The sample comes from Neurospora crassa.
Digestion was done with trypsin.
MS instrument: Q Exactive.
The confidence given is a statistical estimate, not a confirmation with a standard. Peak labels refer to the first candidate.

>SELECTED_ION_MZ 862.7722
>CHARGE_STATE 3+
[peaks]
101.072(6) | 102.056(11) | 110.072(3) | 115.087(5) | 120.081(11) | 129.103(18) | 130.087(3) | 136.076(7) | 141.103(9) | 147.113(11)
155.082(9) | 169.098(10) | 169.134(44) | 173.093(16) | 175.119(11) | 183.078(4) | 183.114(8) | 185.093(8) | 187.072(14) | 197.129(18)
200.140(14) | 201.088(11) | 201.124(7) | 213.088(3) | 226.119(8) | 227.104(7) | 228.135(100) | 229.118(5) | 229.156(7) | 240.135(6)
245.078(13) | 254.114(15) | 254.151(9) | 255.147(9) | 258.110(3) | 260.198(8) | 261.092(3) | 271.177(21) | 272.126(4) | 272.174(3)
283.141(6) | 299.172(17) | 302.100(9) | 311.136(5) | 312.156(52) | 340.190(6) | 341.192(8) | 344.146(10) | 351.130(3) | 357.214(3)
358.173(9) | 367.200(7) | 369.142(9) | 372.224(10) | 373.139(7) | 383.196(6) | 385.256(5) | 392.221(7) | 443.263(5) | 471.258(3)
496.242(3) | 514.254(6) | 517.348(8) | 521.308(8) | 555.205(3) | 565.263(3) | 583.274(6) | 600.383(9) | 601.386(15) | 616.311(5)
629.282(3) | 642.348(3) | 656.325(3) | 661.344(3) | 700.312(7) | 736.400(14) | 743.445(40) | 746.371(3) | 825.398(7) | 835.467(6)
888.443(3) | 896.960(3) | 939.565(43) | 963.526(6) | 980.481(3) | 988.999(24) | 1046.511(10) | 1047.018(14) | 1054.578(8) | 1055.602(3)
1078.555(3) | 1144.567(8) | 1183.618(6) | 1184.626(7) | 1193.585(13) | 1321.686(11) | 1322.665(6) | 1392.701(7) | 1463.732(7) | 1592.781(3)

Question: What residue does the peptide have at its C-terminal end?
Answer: Lysine, i.e. K.

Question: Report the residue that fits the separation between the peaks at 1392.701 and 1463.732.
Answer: Taking the difference yields 71.031, in agreement with alanine (A), residue mass 71.037.

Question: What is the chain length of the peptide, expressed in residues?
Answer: It contains 25 residues.

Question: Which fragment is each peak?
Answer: 101.072 Imm-Q, 102.056 Imm-E, 120.081 Imm-F, 129.103 y1-H2O, 130.087 y1-NH3, 147.113 y1, 200.140 a3, 228.135 b3, 254.114 internal PSS-H2O, 260.198 y2, 271.177 a4, 272.126 internal PSS, 299.172 b4, 312.156 internal PVD, 383.196 internal APVD, 496.242 internal PVDPS, 514.254 internal PSSIE, 521.308 y4, 583.274 internal PVDPSS, 661.344 y11^2, 736.400 y6, 746.371 b16-NH3^2, 835.467 y7, 888.443 y16-NH3^2, 896.960 y16^2, 963.526 y8, 980.481 y18-NH3^2, 988.999 y18^2, 1046.511 y19^2, 1047.018 y19^2 iso1, 1078.555 y9, 1144.567 y21^2, 1193.585 y10, 1321.686 y11, 1392.701 y12, 1463.732 y13, 1592.781 y14

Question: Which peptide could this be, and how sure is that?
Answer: GGLAPVDPSSIEAAKDDQVSQNFIK
Conf.: secure
Competing matches: none